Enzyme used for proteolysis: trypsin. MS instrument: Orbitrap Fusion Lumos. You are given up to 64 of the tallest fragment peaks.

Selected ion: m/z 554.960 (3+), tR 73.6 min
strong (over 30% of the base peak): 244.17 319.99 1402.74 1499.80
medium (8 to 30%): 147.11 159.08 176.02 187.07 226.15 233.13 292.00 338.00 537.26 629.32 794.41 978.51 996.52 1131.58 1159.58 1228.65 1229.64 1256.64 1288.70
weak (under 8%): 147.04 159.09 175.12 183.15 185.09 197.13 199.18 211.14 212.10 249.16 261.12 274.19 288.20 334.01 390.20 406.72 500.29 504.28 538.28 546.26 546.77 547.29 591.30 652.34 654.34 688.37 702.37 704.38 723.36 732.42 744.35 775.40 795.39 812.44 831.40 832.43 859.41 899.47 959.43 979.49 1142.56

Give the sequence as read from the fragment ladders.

With a charge of 3+, the precursor at m/z 554.960 amounts to 1661.858 Da as a neutral molecule.

y ladder, read from the C-terminal end, beginning with water plus a proton (19.018):
y1 147.11: +128.09 = K
y2 244.17: +97.06 = P
y4 504.28: +260.11 = perhaps L/I + M(+15.99), or P + Y (order unknown)
y5 591.30: +87.02 = S
y6 688.37: +97.07 = P
y7 775.40: +87.03 = S
y ion 1288.70: +513.30 = unidentified residues
y ion 1402.74: +114.04 = N
y ion 1499.80: +97.06 = P
From the last y ion to the intact peptide (MH+): 163.07 = Y

b series, read from the N-terminus, starting from a proton (1.007):
b2 261.12: +260.11 = perhaps L/I + M(+15.99), or P + Y (order unknown)
b ion 1159.58: +898.46 = unidentified residues
b ion 1256.64: +97.06 = P
Last b ion to MH+ minus water: 388.21 = unidentified residues

From b 1256.64, y 244.17 and the neutral mass: 163.06 = Y

The steps fix YPN[gap 513.30]SPSPYPK, where a mass stands for residues that they leave open.

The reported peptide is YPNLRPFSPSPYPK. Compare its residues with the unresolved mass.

- LRPF: calculated 513.306, observed 513.30
Whole peptide: calculated 1661.857 Da, measured 1661.858.

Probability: 99%
Annotation:
mz,ion
1499.80,y13
244.17,y2
1402.74,y12
1256.64,b11
1159.58,b10
1288.70,y11
147.11,y1
226.15,y2-H2O
233.13,a2
688.37,y6
261.12,b2
591.30,y5
390.20,y3-NH3
185.09,internal SP
504.28,y4
1142.56,b10-NH3
212.10,internal PN
775.40,y7